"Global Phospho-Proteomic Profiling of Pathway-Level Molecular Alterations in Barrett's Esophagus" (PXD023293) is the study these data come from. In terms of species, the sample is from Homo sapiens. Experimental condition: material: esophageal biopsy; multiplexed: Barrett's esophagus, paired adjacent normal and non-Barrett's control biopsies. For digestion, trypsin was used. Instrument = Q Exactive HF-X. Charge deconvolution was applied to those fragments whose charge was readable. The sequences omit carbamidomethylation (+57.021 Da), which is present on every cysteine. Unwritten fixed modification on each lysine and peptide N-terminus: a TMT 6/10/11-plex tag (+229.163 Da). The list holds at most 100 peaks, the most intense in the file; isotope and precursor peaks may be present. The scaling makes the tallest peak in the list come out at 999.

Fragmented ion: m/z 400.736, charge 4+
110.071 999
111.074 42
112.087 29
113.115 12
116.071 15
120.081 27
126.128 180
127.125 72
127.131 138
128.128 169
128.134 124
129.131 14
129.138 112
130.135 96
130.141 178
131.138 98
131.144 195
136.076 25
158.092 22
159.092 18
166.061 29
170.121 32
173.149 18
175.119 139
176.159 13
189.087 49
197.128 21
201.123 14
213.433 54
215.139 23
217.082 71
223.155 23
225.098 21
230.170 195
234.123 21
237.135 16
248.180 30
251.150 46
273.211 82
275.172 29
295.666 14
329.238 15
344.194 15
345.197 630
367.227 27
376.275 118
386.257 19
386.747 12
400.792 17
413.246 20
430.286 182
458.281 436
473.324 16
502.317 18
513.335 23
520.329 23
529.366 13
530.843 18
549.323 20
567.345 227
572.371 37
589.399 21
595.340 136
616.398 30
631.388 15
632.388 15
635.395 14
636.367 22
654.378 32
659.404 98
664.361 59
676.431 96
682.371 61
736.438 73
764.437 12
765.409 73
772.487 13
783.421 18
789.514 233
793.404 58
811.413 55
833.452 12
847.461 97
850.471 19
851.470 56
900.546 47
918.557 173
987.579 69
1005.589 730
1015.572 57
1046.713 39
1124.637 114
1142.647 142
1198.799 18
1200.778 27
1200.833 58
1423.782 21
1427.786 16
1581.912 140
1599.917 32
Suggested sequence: N(+0.98)LHSEISGKR
Estimated confidence: firm
Close rivals: nothing close
Elemental formula: C63[13C]8H120N18[15N]2O21; Monoisotopic mass: 1598.9146 Da; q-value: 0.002; Taxon: Homo sapiens; Measured neutral mass: 1598.915 Da
Identified fragments: 175.119 = y1 | 589.399 = y3 | 676.431 = y4 | 789.514 = y5 | 918.557 = y6 | 1005.589 = y7 | 1142.647 = y8 | 345.197 = b1 | 458.281 = b2 | 595.340 = b3 | 682.371 = b4 | 811.413 = b5 | 158.092 = y1-17 | 572.371 = y3-17 | 659.404 = y4-17 | 772.487 = y5-17 | 386.257 = y5-18^2 | 386.747 = y5-17^2 | 900.546 = y6-18 | 987.579 = y7-18 | 1124.637 = y8-18 | 664.361 = b4-18 | 793.404 = b5-18 | 430.286 = a2 | 567.345 = a3 | 654.378 = a4 | 783.421 = a5 | 1599.917 = parent | 189.087 = int. SE-28 | 201.123 = int. IS | 217.082 = int. SE | 223.155 = int. LH-28 | 225.098 = int. HS | 251.150 = int. LH | 502.317 = int. SGK | 110.071 = immonium H | 112.087 = immonium R-17 | 230.170 = whole tag | 126.128 = reporter | 127.125 = reporter | 127.131 = reporter | 128.128 = reporter | 128.134 = reporter | 129.131 = reporter | 129.138 = reporter | 130.135 = reporter | 130.141 = reporter | 131.138 = reporter | 131.144 = reporter | 111.074 = immonium H+i